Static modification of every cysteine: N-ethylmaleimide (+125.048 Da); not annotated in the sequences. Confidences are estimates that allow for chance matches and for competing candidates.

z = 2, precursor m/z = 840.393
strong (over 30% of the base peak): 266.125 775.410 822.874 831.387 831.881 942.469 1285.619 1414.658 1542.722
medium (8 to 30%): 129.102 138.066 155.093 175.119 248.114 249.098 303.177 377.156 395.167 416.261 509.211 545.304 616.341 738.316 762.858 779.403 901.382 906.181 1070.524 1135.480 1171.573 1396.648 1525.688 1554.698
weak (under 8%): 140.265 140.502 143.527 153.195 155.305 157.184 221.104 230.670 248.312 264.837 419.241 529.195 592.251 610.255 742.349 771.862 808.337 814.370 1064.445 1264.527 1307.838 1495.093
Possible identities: {"HQENTQYYAEIQR": 0.99}
Chemical formula: C72H106N22O25
Share of listed intensity explained: 76%
Cleavages seen: 12 of 12
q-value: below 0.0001
Observed mass: 1678.771 Da
Residues the ladder does not order: none
Peaks accounted for:
mz,ion
175.12,y(1)
248.11,b(2)-H2O
249.10,b(2)-NH3
266.13,b(2)
303.18,y(2)
377.16,b(3)-H2O
395.17,b(3)
416.26,y(3)
509.21,b(4)
545.30,y(4)
592.25,b(5)-H2O
610.26,b(5)
616.34,y(5)
738.32,b(6)
762.86,y(12)-H2O++
771.86,y(12)++
779.40,y(6)
831.39,precursor-H2O++
831.88,precursor-NH3++
901.38,b(7)
942.47,y(7)
1064.45,b(8)
1070.52,y(8)
1135.48,b(9)
1171.57,y(9)
1264.53,b(10)
1285.62,y(10)
1396.65,y(11)-H2O
1414.66,y(11)
1525.69,y(12)-NH3
1542.72,y(12)

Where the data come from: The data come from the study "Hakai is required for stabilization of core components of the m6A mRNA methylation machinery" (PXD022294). Biological source: Drosophila melanogaster. Experimental condition: strain: S2R+; material: cells; genotype: control knockdown (lacZ dsRNA). The sample was digested using trypsin. Recorded with HCD fragmentation (instrument: Q Exactive Plus).